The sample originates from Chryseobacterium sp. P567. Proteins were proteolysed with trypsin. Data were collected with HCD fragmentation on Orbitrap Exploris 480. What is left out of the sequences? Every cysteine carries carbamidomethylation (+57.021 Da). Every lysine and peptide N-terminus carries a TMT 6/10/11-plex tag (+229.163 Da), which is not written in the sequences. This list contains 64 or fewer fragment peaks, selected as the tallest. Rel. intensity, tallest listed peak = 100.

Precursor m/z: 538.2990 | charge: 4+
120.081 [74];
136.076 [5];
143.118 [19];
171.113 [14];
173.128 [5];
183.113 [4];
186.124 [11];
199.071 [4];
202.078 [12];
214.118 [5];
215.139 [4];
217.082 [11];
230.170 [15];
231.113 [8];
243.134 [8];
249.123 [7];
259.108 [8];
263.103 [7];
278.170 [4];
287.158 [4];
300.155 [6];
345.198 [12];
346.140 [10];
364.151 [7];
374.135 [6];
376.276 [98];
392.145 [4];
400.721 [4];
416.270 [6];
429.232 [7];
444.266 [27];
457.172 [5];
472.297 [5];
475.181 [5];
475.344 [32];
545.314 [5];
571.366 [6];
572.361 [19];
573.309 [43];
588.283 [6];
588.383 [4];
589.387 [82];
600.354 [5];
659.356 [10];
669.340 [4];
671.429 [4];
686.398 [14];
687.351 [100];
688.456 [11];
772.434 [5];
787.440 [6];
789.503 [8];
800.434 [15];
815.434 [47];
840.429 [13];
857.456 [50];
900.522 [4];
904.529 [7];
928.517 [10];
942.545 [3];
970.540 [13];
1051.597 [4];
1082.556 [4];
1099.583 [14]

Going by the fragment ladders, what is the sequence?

The precursor at m/z 538.2990, charge 4+, has a neutral mass of 2149.167 Da.

y series from the C-terminal end, starting value H2O + H+ (19.018):
y1 376.276: +357.258 = K(+229.16)
y2 475.344: +99.068 = V
y3 589.387: +114.043 = N
y4 688.456: +99.069 = V
y5 789.503: +101.047 = T
y6 904.529: +115.026 = D
y7 1051.597: +147.068 = F
Delta (MH+ - last y): 1098.58 = an unread stretch

Start at 1.007 (a proton) and follow the b series from the N-terminus:
b1 345.198: +344.191 = D with the terminal +229.16
b2 444.266: +99.068 = V
b3 573.309: +129.043 = E
b4 687.351: +114.042 = N
b5 800.434: +113.083 = L/I
b6 857.456: +57.022 = G
b7 970.540: +113.084 = L/I
b8 1099.583: +129.043 = E

DVENLGLEFDTVNVK matches; calculated mass 2149.167 Da. The steps do not tell L from I, so the letters chosen there are not shown by the ladders.

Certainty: 0.99
Assignments: 120.081 = immonium F, 143.118 = int LG-CO, 171.113 = int LG, 186.124 = int VN-CO, 199.071 = int DT-H2O, 214.118 = int VN, 215.139 = int LE-CO, 217.082 = int DT, 230.170 = whole tag, 243.134 = int LE, 263.103 = int FD, 300.155 = int GLE, 345.198 = b1+, 346.140 = int FDT-H2O, 364.151 = int FDT, 374.135 = int EFD-H2O, 376.276 = y1+, 392.145 = int EFD, 416.270 = a2+, 444.266 = b2+, 475.344 = y2+, 545.314 = a3+, 572.361 = y3-NH3+, 573.309 = b3+, 589.387 = y3+, 659.356 = a4+, 669.340 = b4-H2O+, 671.429 = y4-NH3+, 687.351 = b4+, 688.456 = y4+, 789.503 = y5+, 800.434 = b5+, 840.429 = b6-NH3+, 857.456 = b6+, 904.529 = y6+, 942.545 = a7+, 970.540 = b7+, 1051.597 = y7+, 1082.556 = b8-NH3+, 1099.583 = b8+